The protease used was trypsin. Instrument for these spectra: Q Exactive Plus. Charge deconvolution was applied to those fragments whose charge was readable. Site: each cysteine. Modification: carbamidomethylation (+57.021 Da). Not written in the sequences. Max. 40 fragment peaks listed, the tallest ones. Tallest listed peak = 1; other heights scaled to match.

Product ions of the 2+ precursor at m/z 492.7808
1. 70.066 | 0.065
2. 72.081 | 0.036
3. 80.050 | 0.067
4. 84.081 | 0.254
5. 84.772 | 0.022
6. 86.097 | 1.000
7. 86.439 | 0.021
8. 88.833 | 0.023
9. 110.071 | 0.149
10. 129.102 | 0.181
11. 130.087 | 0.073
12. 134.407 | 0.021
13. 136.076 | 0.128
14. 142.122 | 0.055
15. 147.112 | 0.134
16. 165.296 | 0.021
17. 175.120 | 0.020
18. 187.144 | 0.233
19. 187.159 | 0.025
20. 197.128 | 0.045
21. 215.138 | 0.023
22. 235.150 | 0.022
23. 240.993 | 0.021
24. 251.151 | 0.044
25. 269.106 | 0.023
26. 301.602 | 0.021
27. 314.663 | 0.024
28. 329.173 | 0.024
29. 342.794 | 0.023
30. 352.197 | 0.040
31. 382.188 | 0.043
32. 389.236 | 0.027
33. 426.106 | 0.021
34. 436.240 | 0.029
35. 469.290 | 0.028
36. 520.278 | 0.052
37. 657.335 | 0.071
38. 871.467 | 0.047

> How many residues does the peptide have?
It has 8 residues.

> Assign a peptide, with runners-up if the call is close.
ITLHMLEK
ID confidence: 0.99

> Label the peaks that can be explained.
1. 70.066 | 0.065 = unknown
2. 72.081 | 0.036 = unknown
3. 80.050 | 0.067 = unknown
4. 84.081 | 0.254 = K-NH3 immonium
5. 84.772 | 0.022 = unknown
6. 86.097 | 1.000 = L/I immonium
7. 86.439 | 0.021 = unknown
8. 88.833 | 0.023 = unknown
9. 110.071 | 0.149 = H immonium
10. 129.102 | 0.181 = y1-H2O
11. 130.087 | 0.073 = y1-NH3
12. 134.407 | 0.021 = unknown
13. 136.076 | 0.128 = unknown
14. 142.122 | 0.055 = unknown
15. 147.112 | 0.134 = y1
16. 165.296 | 0.021 = unknown
17. 175.120 | 0.020 = unknown
18. 187.144 | 0.233 = a2
19. 187.159 | 0.025 = unknown
20. 197.128 | 0.045 = b2-H2O
21. 215.138 | 0.023 = b2
22. 235.150 | 0.022 = unknown
23. 240.993 | 0.021 = unknown
24. 251.151 | 0.044 = LH internal
25. 269.106 | 0.023 = HM internal
26. 301.602 | 0.021 = unknown
27. 314.663 | 0.024 = unknown
28. 329.173 | 0.024 = y5 2+
29. 342.794 | 0.023 = unknown
30. 352.197 | 0.040 = TLH internal
31. 382.188 | 0.043 = LHM internal
32. 389.236 | 0.027 = y3
33. 426.106 | 0.021 = unknown
34. 436.240 | 0.029 = y7 2+
35. 469.290 | 0.028 = unknown
36. 520.278 | 0.052 = y4
37. 657.335 | 0.071 = y5
38. 871.467 | 0.047 = y7

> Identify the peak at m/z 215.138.
The peak at m/z 215.138 is assigned to b2, which represents the first 2 residues (IT), charge 1+.

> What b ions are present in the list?
b2.